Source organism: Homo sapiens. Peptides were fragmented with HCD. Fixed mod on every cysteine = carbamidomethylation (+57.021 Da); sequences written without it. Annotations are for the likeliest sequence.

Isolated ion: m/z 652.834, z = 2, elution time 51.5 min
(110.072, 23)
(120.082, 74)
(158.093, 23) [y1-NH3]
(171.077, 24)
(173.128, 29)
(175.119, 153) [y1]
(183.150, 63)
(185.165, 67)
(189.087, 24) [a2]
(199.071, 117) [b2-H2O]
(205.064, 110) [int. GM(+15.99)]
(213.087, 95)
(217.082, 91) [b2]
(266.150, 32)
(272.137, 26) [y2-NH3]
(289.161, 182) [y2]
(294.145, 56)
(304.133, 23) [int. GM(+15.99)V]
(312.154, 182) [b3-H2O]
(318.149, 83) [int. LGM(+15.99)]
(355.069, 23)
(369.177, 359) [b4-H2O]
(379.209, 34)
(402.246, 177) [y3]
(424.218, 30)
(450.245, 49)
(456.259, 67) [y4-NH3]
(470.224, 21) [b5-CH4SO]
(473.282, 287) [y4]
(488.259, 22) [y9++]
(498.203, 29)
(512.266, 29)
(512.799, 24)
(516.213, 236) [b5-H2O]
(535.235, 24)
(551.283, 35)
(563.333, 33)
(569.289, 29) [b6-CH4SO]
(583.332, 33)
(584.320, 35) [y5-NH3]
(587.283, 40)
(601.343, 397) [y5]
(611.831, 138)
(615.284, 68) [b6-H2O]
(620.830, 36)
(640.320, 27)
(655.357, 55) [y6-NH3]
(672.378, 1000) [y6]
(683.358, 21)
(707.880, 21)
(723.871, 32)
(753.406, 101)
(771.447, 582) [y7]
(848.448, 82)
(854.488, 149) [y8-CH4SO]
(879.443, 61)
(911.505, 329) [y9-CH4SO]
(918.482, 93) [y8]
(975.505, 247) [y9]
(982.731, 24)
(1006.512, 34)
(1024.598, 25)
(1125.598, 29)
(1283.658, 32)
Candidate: ESLGM(+15.99)VAQALNR, probability 0.99
Modified residues: oxidation on M5
Theoretical neutral mass: 1303.6554 Da
Intensity explained: 77%